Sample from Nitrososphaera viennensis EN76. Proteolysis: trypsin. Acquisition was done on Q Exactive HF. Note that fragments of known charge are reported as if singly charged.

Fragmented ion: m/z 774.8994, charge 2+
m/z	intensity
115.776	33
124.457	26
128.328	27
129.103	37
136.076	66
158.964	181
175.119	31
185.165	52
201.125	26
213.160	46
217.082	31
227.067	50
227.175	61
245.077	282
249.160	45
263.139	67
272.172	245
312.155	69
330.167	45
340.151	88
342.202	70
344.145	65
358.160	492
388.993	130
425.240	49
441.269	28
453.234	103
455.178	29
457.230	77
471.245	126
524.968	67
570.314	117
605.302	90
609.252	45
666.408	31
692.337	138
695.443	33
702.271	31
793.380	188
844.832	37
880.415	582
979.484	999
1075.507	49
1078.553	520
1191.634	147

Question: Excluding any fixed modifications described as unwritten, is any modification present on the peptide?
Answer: No, there is none to report.

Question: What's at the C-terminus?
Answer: Arginine, i.e. R.

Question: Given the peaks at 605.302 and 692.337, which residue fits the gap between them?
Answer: Observed difference: 87.035. Matching residue: serine (S). Residue mass: 87.032.

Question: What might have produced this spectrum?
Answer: EDILVVSTSGFEPR
Match probability: 99%

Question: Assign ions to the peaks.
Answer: {"y1": 175.119, "y2": 272.172, "y5": 605.302, "y6": 692.337, "y7": 793.380, "y8": 880.415, "y9": 979.484, "y10": 1078.553, "y11": 1191.634, "b2": 245.077, "b3": 358.160, "b4": 471.245, "b5": 570.314, "b2-H2O": 227.067, "b3-H2O": 340.151, "b4-H2O": 453.234, "a2": 217.082, "a3": 330.167, "LV-CO internal": 185.165, "LV internal": 213.160, "IL internal": 227.175, "DIL internal": 342.202, "DILV internal": 441.269}

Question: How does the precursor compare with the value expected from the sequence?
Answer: Theoretical m/z 774.8988; mass error +0.7 ppm.

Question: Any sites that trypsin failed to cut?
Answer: No missed sites.